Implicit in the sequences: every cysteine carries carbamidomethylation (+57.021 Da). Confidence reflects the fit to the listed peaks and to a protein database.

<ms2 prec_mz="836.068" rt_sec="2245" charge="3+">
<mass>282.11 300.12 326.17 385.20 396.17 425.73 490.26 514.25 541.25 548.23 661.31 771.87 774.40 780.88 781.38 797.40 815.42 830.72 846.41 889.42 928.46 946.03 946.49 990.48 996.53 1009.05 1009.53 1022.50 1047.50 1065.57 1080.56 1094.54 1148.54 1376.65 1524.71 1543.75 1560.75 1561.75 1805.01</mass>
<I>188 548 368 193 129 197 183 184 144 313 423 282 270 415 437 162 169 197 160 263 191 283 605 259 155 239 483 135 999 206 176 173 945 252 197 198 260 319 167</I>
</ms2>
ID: IQFTPDLMPSDITGTDILEEDR
Estimated probability: 0.90
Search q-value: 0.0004 | Protein: ATPase, AAA family (MXAN_6610, Q1CXZ5) | Position in protein: 88-109 | Neutral mass: 2505.182 Da
Ions assigned: 1047.50 -> y9 | 1148.54 -> y10 | 300.12 -> int PSD | 781.38 -> y14 2+ iso1 | 661.31 -> y5 | 780.88 -> y14 2+ | 326.17 -> int PDL | 1561.75 -> y14 iso1 | 548.23 -> y4 | 771.87 -> y14-H2O 2+ | 774.40 -> y6 | 889.42 -> y7 | 1560.75 -> y14 | 990.48 -> y8 | 1376.65 -> y12 | 928.46 -> b8-H2O | 282.11 -> int PSD-H2O | 514.25 -> int PSDIT | 490.26 -> b4 | 815.42 -> b7

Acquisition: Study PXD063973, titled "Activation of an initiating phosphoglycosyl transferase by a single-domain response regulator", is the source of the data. The biological material was derived from Myxococcus xanthus DK 1622. Sample conditions: strain: DK1622 background; material: cells. For digestion, trypsin was used. Spectra were acquired by HCD fragmentation; the instrument was Orbitrap Exploris 480.